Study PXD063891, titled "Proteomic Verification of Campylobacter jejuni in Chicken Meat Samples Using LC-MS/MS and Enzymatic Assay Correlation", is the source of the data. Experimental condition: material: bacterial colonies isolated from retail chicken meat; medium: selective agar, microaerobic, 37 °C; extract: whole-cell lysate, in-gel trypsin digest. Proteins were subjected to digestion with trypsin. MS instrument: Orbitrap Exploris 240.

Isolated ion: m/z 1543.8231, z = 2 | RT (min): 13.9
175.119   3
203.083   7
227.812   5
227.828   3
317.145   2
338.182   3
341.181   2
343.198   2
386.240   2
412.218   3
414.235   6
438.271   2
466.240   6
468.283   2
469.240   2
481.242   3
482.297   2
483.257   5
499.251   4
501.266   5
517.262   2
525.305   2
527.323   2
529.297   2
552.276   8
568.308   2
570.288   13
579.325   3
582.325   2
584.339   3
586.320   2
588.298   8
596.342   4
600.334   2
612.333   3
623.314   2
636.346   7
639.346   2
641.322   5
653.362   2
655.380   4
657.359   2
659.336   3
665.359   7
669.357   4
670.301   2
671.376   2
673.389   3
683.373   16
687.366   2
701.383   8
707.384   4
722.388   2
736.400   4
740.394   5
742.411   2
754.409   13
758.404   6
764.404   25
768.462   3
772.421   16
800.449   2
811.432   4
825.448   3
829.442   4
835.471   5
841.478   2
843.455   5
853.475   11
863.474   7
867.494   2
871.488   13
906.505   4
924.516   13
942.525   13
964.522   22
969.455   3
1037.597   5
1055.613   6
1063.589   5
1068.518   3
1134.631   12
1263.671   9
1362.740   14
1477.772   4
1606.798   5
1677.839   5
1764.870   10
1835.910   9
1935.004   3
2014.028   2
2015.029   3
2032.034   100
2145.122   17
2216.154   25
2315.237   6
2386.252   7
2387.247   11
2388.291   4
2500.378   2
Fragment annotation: y1 +R (175.119); y2 +Y (338.182); y4 +GA (466.240); y5 +L (579.325); y6 +G (636.346); y7 +A (707.384); y8 +G (764.404); y9 +V (863.474); y10 +T (964.522); y11 +V (1063.589); y12 +A (1134.631); y13 +E (1263.671); y14 +V (1362.740); y15 +D (1477.772); y16 +E (1606.798); y17 +A (1677.839); y18 +S (1764.870); y19 +A (1835.910); y21 +PV (2032.034); y22 +L (2145.122); y23 +A (2216.154); b8 (687.366); b9 +A (758.404); b10 +L (871.488); b11 +A (942.525); b12 +L (1055.613); y21-H2O (2014.028); b6-H2O (469.240); b8-H2O (669.357); b9-H2O (740.394); b10-H2O (853.475); b11-H2O (924.516); b12-H2O (1037.597); y21-H2O M+1 (2015.029)
Top candidate: ALSGASSIALALPVASAEDVEAVTVGAGLGAYR [high, 90%]; else ALSGASISALALPVASAEDVEAVTVGAGLGAYR [very low, 5%]
Formula: C135H224N36O46; Calculated mass: 3085.6295 Da; Matched intensity: 58%; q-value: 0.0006